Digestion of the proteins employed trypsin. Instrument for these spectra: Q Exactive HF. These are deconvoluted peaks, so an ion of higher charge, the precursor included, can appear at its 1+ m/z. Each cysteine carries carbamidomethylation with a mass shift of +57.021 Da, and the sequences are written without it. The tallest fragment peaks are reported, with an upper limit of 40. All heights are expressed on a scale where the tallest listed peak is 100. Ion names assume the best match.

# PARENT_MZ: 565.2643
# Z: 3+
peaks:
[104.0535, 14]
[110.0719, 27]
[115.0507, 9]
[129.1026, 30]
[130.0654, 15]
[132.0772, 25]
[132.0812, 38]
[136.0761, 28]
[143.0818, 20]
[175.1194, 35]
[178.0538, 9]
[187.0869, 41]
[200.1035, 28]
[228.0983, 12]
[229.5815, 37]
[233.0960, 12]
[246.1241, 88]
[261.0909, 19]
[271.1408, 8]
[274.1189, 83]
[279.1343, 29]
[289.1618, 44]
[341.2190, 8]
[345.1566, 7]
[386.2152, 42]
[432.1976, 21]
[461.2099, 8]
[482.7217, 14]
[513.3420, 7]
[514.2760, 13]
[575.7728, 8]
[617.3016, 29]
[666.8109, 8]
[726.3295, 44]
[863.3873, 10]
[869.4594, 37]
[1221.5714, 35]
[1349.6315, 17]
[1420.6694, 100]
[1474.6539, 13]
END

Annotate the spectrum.
175.1194 [y1]; 289.1618 [y3]; 461.2099 [y5]; 726.3295 [y8]; 863.3873 [y9]; 432.1976 [y9(2+)]; 482.7217 [y10(2+)]; 575.7728 [y12(2+)]; 1221.5714 [y13]; 1349.6315 [y14]; 1420.6694 [y15]; 274.1189 [b2]; 345.1566 [b3]; 666.8109 [y14-17(2+)]; 246.1241 [a2]; 115.0507 [GG internal]; 200.1035 [AQ internal]; 271.1408 [AQA internal]; 110.0719 [Imm-H]

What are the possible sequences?
SWAQASVTHGAHGDGGR - confident

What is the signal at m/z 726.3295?
Identity of m/z 726.3295: y8 - the last 8 residues (GAHGDGGR), charge 1+.

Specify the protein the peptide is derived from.
Protein PRRC2A (Prrc2a, Q7TSC1), residues 141 to 157.

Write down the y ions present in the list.
y1, y3, y5, y8, y9, y10, y12, y13, y14 and y15.